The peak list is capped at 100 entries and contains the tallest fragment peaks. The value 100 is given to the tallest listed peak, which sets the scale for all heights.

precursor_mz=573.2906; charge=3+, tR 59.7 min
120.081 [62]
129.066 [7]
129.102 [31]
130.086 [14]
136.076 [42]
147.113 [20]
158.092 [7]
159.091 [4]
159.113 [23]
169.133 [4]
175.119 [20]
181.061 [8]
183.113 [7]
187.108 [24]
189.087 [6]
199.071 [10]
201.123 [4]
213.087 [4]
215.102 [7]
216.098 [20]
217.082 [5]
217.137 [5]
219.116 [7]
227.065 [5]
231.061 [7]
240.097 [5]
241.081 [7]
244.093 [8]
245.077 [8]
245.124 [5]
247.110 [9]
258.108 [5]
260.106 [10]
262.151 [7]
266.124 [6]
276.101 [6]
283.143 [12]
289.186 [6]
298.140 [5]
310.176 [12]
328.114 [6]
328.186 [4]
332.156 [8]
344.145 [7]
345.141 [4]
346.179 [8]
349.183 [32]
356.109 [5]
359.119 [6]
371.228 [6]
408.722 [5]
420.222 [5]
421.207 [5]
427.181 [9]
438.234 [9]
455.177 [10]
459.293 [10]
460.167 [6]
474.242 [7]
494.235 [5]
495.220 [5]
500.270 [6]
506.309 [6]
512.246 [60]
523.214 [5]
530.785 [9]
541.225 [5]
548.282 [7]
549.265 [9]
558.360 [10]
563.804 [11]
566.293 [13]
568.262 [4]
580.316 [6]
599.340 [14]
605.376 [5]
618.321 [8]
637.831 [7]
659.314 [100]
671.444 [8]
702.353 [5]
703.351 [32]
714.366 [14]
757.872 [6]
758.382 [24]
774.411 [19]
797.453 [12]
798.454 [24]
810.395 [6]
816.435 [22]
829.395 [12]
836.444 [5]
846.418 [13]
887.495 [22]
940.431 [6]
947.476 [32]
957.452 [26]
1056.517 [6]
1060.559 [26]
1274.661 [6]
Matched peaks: 129.102 -> y1-H2O; 130.086 -> y1-NH3; 136.076 -> Y immonium; 147.113 -> y1; 159.113 -> a2; 187.108 -> b2; 298.140 -> b3-NH3; 310.176 -> y2; 328.186 -> DVL internal; 344.145 -> EDV internal; 345.141 -> SQE internal; 408.722 -> y6^2; 420.222 -> y3-H2O; 421.207 -> y3-NH3; 427.181 -> b4-NH3; 438.234 -> y3; 460.167 -> SQED internal; 474.242 -> y7^2; 530.785 -> y8^2; 541.225 -> b5-H2O; 548.282 -> y4-H2O; 549.265 -> y4-NH3; 566.293 -> y4; 580.316 -> y9^2; 637.831 -> y10^2; 702.353 -> y11^2; 703.351 -> y5; 757.872 -> y12-NH3^2; 816.435 -> y6; 947.476 -> y7; 1060.559 -> y8; 1274.661 -> y10
Peptide call: VSQEDVLMLHQQYK
Confidence: near certain, 99%
PTMs: none | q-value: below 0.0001 | Measured neutral mass: 1716.850 Da

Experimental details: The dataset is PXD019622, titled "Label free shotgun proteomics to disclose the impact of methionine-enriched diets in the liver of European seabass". The origin of the sample is Dicentrarchus labrax. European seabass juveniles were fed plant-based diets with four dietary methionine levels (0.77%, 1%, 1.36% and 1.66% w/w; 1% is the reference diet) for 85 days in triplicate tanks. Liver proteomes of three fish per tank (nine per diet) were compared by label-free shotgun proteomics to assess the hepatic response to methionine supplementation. Sample conditions: material: liver; time: 85 days of feeding. Proteins were digested with trypsin. The peptides were measured on Q Exactive.